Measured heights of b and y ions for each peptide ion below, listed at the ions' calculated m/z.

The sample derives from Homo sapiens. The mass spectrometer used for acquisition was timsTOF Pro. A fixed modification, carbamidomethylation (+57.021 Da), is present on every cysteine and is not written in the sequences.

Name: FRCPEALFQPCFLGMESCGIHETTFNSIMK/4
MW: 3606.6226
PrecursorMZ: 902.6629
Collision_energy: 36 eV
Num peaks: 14
304.177 31 b(2)
381.174 92 b(6)^2
437.716 53 b(7)^2
464.207 29 b(3)
511.250 100 b(8)^2
575.279 68 b(9)^2
623.805 10 b(10)^2
690.303 37 b(5)
761.340 77 b(6)
874.424 62 b(7)
1021.492 55 b(8)
1035.965 25 b(17)^2
1149.551 74 b(9)
1537.714 42 y(13)

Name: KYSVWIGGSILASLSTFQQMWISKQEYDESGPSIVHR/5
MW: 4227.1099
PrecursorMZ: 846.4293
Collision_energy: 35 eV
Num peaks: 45
354.711 59 y(6)^2
383.222 56 y(7)^2
411.246 36 y(3)
417.729 76 b(7)^2
426.738 100 y(8)^2
446.240 35 b(8)^2
478.266 53 b(4)
491.259 32 y(9)^2
524.330 43 y(4)
546.298 28 b(10)^2
548.773 42 y(10)^2
602.840 44 b(11)^2
611.362 33 y(5)
630.304 38 y(11)^2
638.358 16 b(12)^2
664.345 53 b(5)
681.874 60 b(13)^2
694.826 51 y(12)^2
708.415 24 y(6)
765.437 17 y(7)
777.429 20 b(6)
781.932 52 b(15)^2
822.902 43 y(14)^2
852.469 20 y(8)
866.418 47 y(15)^2
891.472 17 b(8)
922.961 43 y(16)^2
978.504 32 b(9)
981.511 25 y(9)
1016.000 46 y(17)^2
1081.520 31 y(18)^2
1091.588 17 b(10)
1096.538 36 y(10)
1099.569 15 b(20)^2
1145.550 30 y(19)^2
1204.672 28 b(11)
1209.579 55 y(20)^2
1259.601 32 y(11)
1275.710 8 b(12)
1283.113 19 y(21)^2
1333.637 31 y(22)^2
1362.742 25 b(13)
1377.153 45 y(23)^2
1388.644 29 y(12)
1477.211 25 y(25)^2

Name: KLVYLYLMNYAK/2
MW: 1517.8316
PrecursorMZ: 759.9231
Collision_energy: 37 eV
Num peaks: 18
341.255 36 b(3)
381.213 13 y(3)
495.256 57 y(4)
504.318 27 b(4)
617.402 30 b(5)
626.297 65 y(5)
739.381 60 y(6)
780.465 25 b(6)
893.549 12 b(7)
902.444 100 y(7)
1015.528 46 y(8)
1024.590 11 b(8)
1138.633 59 b(9)
1178.591 46 y(9)
1277.660 75 y(10)
1301.696 30 b(10)
1372.733 12 b(11)
1390.744 11 y(11)

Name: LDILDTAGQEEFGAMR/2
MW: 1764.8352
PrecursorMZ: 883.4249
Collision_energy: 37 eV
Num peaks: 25
229.118 18 b(2)
306.159 68 y(2)
342.202 100 b(3)
377.197 47 y(3)
434.218 57 y(4)
455.286 71 b(4)
570.313 83 b(5)
581.286 61 y(5)
671.361 53 b(6)
710.329 18 y(6)
742.398 82 b(7)
799.420 45 b(8)
839.372 37 y(7)
927.478 45 b(9)
967.430 26 y(8)
1024.452 38 y(9)
1056.521 21 b(10)
1095.489 21 y(10)
1185.563 10 b(11)
1196.536 25 y(11)
1311.563 27 y(12)
1332.632 29 b(12)
1389.653 9 b(13)
1424.647 40 y(13)
1537.732 46 y(14)

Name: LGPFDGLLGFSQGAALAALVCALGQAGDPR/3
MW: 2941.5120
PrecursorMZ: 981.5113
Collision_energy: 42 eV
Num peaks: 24
272.172 92 y(2)
387.199 55 y(3)
415.234 62 b(4)
444.220 29 y(4)
515.257 76 y(5)
530.261 92 b(5)
643.316 30 y(6)
700.337 100 y(7)
700.366 100 b(7)
813.421 30 y(8)
813.451 15 b(8)
884.458 67 y(9)
1017.540 59 b(10)
1044.489 53 y(10)
1143.557 14 y(11)
1232.631 62 b(12)
1256.642 30 y(12)
1289.652 29 b(13)
1327.679 14 y(13)
1360.690 55 b(14)
1431.727 38 b(15)
1511.800 14 y(15)
1615.848 17 b(17)
1686.885 77 b(18)

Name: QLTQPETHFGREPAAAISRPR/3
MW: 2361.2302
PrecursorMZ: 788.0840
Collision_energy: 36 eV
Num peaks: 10
469.780 69 y(9)^2
640.863 11 y(12)^2
714.397 68 y(13)^2
782.926 48 y(14)^2
833.450 9 y(15)^2
946.498 100 y(17)^2
1010.527 34 y(18)^2
1046.040 95 b(19)^2
1061.051 20 y(19)^2
1067.596 46 y(10)

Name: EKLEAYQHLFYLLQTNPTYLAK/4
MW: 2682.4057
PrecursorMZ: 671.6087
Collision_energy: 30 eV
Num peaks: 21
218.150 43 y(2)
371.229 7 b(3)
403.724 44 y(7)^2
494.297 20 y(4)
500.248 50 b(8)^2
500.271 18 b(4)
556.790 22 b(9)^2
595.345 46 y(5)
630.325 24 b(10)^2
692.398 100 y(6)
711.856 47 b(11)^2
768.398 68 b(12)^2
806.441 20 y(7)
824.940 47 b(13)^2
888.970 35 b(14)^2
907.488 25 y(8)
939.493 61 b(15)^2
999.489 39 b(8)
1035.547 20 y(9)
1177.097 35 b(19)^2
1259.642 19 b(10)

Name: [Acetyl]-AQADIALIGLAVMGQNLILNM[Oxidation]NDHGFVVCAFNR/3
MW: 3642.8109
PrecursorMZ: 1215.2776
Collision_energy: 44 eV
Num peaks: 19
313.151 12 b(3)
428.178 76 b(4)
541.262 11 b(5)
612.299 69 b(6)
667.298 87 y(5)
725.383 100 b(7)
838.467 48 b(8)
895.488 36 b(9)
1008.572 73 b(10)
1079.609 51 b(11)
1139.546 11 y(19)^2
1178.678 100 b(12)
1206.584 49 y(10)
1233.577 11 y(21)^2
1309.718 24 b(13)
1318.630 81 y(23)^2
1403.683 58 y(25)^2
1460.225 39 y(26)^2
1552.286 39 y(28)^2